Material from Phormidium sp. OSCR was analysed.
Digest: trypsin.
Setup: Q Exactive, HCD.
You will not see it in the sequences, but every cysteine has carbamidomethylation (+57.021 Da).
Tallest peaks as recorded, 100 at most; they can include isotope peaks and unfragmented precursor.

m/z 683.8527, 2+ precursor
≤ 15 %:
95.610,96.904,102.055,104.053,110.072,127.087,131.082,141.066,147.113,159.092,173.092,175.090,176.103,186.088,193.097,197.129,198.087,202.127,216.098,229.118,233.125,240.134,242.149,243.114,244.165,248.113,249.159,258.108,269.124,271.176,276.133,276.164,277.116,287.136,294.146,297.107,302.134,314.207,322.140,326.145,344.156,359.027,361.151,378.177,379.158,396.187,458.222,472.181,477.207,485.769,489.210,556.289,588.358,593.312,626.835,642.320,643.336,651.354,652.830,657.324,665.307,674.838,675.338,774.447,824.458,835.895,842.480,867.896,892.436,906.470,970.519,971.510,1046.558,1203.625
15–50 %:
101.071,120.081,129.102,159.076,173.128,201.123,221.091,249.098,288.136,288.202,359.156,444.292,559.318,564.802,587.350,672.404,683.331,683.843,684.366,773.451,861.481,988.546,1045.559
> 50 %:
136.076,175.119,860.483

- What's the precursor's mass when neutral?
  First m/z − 1.00728, then × 2: 1365.691 Da.

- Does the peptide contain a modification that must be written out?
  No modification to report.

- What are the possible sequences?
  1. YGTGQSTLDGVIR | 0.99

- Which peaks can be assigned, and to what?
  101.07: immonium Q
131.08: int GT-CO
136.08: immonium Y
141.07: int GT-H2O
159.08: int GT
175.12: y1
186.09: int GQ
193.10: a2
198.09: int QS-H2O
201.12: int LD-CO
202.13: int LD-CO M+1
216.10: int QS
221.09: b2
229.12: int LD
269.12: int TGQ-H2O
271.18: y2-NH3
287.14: int TGQ
288.20: y2
294.15: a3
322.14: b3
344.16: int GTGQ
361.15: b4-H2O
379.16: b4
444.29: y4
485.77: y9-H2O^2+
489.21: b5-H2O
559.32: y5
564.80: y11-H2O^2+
593.31: y12-H2O^2+
672.40: y6
674.84: p-H2O^2+
675.34: p-H2O^2+ M+1
773.45: y7
774.45: y7 M+1
842.48: y8-H2O
860.48: y8
861.48: y8 M+1
970.52: y9-H2O
971.51: y9-NH3
988.55: y9
1045.56: y10
1046.56: y10 M+1
1203.63: y12

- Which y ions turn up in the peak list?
  y1, y2, y4, y5, y6, y7, y8, y9, y10 and y12.

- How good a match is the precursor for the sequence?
  Calculation gives m/z 683.8517, hence an error of +1.5 ppm.